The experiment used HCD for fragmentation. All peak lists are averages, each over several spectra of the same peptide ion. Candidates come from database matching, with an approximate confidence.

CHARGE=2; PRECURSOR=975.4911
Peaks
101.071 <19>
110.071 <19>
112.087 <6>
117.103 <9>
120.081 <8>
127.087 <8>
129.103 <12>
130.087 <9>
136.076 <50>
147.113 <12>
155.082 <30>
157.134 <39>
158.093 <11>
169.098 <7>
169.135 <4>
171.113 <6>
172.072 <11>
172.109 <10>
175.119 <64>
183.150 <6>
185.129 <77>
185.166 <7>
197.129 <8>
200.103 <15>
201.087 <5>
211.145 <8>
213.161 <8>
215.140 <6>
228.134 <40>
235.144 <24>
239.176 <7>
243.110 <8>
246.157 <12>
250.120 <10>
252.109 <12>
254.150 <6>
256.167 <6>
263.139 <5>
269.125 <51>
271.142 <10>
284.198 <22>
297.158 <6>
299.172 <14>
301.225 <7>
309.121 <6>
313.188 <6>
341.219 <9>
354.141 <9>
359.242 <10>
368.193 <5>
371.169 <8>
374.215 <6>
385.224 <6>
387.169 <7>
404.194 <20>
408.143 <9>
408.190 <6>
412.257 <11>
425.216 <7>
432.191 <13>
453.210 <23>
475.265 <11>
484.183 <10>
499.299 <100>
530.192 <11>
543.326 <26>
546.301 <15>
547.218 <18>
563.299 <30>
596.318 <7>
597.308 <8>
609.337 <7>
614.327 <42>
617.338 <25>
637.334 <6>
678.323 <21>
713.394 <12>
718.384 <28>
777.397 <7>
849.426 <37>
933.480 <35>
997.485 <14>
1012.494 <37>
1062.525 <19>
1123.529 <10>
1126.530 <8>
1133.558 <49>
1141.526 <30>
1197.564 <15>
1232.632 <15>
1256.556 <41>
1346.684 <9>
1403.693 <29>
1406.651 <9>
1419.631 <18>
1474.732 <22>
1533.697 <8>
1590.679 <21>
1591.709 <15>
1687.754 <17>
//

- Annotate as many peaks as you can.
  y1 +R (175.12); y2 +A (246.16); y3 +L (359.24); y5 +GM[Oxidation] (563.30); y6 +N[Deamidated] (678.32); y7 +V (777.40); y9 +GY (997.49); y10 +E (1126.53); y11 +A (1197.56); b2 +AL (185.13); b3 +V (284.20); b4 +Q (412.26); y1-NH3 (158.09); y5-CH4SO (499.30); y6-CH4SO (614.33); y7-CH4SO (713.39); y9-CH4SO (933.48); y10-CH4SO (1062.53); y11-CH4SO (1133.56); y12-CH4SO (1232.63); y13-CH4SO (1346.68); y14-CH4SO (1403.69); y15-CH4SO (1474.73); b7-NH3 (637.33); a2 (157.13); int. AGN (243.11); int. GNV (271.14); int. VQA (299.17); int. LVQ (341.22); int. QAGN (371.17); imm. Q (101.07); imm. R-NH3 (112.09); imm. Y (136.08)

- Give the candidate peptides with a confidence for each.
  ALVQAGNVAEGYVN[Deamidated]GM[Oxidation]LAR (secure)

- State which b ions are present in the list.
  b2, b3 and b4.

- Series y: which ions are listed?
  y1, y2, y3, y5, y6, y7, y9, y10 and y11.

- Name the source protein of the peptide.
  Multiphosphoryl transfer protein (fruB, P69811), residues 28 to 46.

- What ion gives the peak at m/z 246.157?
  m/z 246.157 represents y2, namely the last 2 residues (AR), charge 1+.